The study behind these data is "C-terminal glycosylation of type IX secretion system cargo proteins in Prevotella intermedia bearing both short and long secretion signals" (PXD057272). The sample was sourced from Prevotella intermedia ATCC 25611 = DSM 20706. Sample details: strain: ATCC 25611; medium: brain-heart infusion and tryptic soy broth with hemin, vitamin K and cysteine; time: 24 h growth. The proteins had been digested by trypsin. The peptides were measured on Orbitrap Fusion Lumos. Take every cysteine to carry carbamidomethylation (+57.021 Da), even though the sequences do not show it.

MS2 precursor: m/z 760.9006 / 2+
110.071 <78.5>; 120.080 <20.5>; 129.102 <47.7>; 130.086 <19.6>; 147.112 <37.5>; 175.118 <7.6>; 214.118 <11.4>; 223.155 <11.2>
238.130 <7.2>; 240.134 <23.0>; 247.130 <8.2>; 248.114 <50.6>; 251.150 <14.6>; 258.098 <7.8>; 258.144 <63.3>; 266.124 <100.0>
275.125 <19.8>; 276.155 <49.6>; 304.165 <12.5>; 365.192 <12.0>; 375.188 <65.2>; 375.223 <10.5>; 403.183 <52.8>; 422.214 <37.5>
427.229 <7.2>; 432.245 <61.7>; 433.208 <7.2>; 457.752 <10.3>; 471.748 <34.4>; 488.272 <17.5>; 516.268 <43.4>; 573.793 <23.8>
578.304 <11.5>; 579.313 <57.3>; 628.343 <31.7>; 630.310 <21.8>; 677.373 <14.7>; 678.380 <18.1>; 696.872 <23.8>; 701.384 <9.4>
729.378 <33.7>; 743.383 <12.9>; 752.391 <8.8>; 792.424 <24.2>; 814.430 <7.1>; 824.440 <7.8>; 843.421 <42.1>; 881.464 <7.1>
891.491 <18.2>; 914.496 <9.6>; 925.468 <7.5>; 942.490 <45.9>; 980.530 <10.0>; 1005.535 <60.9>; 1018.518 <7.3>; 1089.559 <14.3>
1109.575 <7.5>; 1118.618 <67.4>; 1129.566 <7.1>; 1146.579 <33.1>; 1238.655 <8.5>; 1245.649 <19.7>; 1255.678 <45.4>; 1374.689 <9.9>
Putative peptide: GAHHLNVNVFGVEK
Confidence: 0.99
Modified residues: none | Molecular formula: C68H105N21O19 | Matched intensity: 92% | Cleavages seen: 12 of 13 | Order taken from the database: G1-A2
Labelled peaks:
- immonium H, 110.071
- immonium F, 120.080
- y1-H2O, 129.102
- y1-NH3, 130.086
- y1, 147.112
- int NV, 214.118
- int HL-CO, 223.155
- a3, 238.130
- int HH-CO, 247.130
- b3-H2O, 248.114
- int HL, 251.150
- y2-H2O, 258.144
- b3, 266.124
- int HH, 275.125
- y2, 276.155
- int VFG, 304.165
- b7^2, 365.192
- a4, 375.188
- y3, 375.223
- b4, 403.183
- b8^2, 422.214
- int NVNV, 427.229
- y4, 432.245
- int FGVE, 433.208
- b9^2, 471.748
- a5, 488.272
- b5, 516.268
- b11^2, 573.793
- y5, 579.313
- y11^2, 628.343
- b6, 630.310
- y6, 678.380
- y12^2, 696.872
- a7, 701.384
- b7, 729.378
- p-NH3^2, 752.391
- y7, 792.424
- b8, 843.421
- y8, 891.491
- a9, 914.496
- b9-NH3, 925.468
- b9, 942.490
- y9, 1005.535
- b10, 1089.559
- y10, 1118.618
- b11, 1146.579
- y11-NH3, 1238.655
- b12, 1245.649
- y11, 1255.678
- b13, 1374.689